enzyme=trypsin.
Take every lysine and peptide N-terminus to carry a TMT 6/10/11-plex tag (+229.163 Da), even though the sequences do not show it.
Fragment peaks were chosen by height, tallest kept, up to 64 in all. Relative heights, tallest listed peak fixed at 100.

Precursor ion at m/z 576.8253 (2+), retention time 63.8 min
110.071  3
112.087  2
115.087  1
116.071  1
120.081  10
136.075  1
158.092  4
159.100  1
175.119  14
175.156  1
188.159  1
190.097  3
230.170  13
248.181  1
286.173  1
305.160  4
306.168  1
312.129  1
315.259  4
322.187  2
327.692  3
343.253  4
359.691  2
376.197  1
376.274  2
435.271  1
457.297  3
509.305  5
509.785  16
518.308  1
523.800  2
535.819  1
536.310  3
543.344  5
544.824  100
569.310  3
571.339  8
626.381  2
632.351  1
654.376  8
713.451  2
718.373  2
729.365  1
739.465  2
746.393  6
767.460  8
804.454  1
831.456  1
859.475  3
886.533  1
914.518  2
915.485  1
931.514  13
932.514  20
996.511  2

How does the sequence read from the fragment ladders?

The precursor ion at m/z 576.8253 carries charge 2+, so its neutral mass is 1151.636 Da.

y fragments, read from the C-terminus, starting with one water and one proton (19.018):
y1 175.119: +156.101 = R
y2 322.187: +147.068 = F
y3 435.271: +113.084 = L/I
Step from the last y ion to MH+: 717.37 = an open gap

b ladder, starting at 1.007 for a proton, read from the N-terminus:
b1 343.253: +342.246 = L/I with the terminal +229.16
b2 457.297: +114.044 = N
b3 571.339: +114.042 = N
b4 718.373: +147.034 = M(+15.99)
b5 831.456: +113.083 = L/I
End of the b ladder to MH+ - H2O: 303.18 = tentatively F + R, order unknown

Peptide: INNM(+15.99)LFR | calculated mass: 1151.632 Da. Caveat: nothing in these steps tells L from I.

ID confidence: almost certain, 99%
Identified fragments: y1 = 175.12, y2 = 322.19, y3 = 435.27, b1 = 343.25, b2 = 457.30, b3 = 571.34, b4 = 718.37, b5 = 831.46, y1-NH3 = 158.09, y2-NH3 = 305.16, y4-CH4SO = 518.31, y5-CH4SO = 632.35, y6-CH4SO = 746.39, b4-CH4SO = 654.38, b5-CH4SO = 767.46, a1 = 315.26, a3 = 543.34, precursor-CH4SO²⁺ = 544.82, R-NH3 immonium = 112.09, F immonium = 120.08, cleaved tag = 230.17